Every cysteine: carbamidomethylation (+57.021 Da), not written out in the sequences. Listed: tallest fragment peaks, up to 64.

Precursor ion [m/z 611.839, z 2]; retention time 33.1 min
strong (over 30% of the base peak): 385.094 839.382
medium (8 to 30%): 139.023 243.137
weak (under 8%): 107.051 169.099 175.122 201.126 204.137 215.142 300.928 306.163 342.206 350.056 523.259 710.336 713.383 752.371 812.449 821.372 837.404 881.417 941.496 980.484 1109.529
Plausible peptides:
  APLEVTVNSHR [90%]
PTMs: none | Molecular formula: C52H87N17O17 | Calculated monoisotopic mass: 1221.6466 Da | Cleavages seen: 5 of 10 | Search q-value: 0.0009 | Protein: Ribosome maturation factor RimM (rimM, A0A7Z8CXD4) | Location: 47-57 | Taxon: Carnobacterium divergens | Precursor neutral mass: 1221.663 Da
Assignments: 169.099 = b2; 175.122 = y1; 713.383 = y6; 812.449 = y7; 941.496 = y8
Probable second peptide in the scan: IEVETQSTMGK (2+, m/z 611.81): 204.137 = y2; 243.137 = b2; 342.206 = b3; 523.259 = y5; 752.371 = y7; 881.417 = y8; 980.484 = y9; 1109.529 = y10

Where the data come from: The sample: material: bacterial cells; medium: meat simulation medium; time: exponential growth phase. Proteolysis: trypsin. Data were collected with HCD fragmentation on Q Exactive HF-X.